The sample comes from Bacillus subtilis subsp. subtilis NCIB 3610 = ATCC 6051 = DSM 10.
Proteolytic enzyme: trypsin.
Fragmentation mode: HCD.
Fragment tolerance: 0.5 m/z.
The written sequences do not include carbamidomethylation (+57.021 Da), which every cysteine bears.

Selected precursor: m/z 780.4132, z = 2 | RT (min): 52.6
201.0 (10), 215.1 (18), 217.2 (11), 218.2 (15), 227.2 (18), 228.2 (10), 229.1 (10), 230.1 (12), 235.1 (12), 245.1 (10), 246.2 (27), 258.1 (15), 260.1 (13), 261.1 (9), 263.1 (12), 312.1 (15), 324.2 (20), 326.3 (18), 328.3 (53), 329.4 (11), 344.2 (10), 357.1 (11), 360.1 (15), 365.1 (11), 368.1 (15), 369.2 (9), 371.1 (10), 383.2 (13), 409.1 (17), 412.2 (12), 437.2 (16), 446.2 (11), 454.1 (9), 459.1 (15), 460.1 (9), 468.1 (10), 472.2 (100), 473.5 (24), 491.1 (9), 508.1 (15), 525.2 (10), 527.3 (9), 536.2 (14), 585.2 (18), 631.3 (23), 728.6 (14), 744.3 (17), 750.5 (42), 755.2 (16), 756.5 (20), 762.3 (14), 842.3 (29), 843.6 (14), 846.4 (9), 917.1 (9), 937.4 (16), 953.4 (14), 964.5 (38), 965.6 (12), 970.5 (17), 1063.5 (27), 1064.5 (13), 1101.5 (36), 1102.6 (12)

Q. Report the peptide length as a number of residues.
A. Number of residues: 14.

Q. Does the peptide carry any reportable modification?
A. Nope.

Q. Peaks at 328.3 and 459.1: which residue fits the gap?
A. The residue mass of methionine (M) is 131.0, which matches the gap of 130.8.

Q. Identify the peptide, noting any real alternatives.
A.
* VDLMMQSGLLPEVK [firm]

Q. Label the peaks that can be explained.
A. {"246.2": "y2", "472.2": "y4", "585.2": "y5", "755.2": "y7", "842.3": "y8", "970.5": "y9", "1101.5": "y10", "215.1": "b2", "328.3": "b3", "459.1": "b4", "357.1": "y3-H2O", "454.1": "y4-H2O", "953.4": "y9-NH3", "1102.6": "y10 isotope"}

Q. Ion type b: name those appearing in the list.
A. b2, b3 and b4.

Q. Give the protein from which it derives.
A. tRNA dimethylallyltransferase (miaA, O31795), residues 214 to 227.

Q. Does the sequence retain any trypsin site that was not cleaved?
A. It has none.

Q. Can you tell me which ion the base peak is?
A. For m/z 472.2, the assignment is y4: the last 4 residues (PEVK), charge 1+.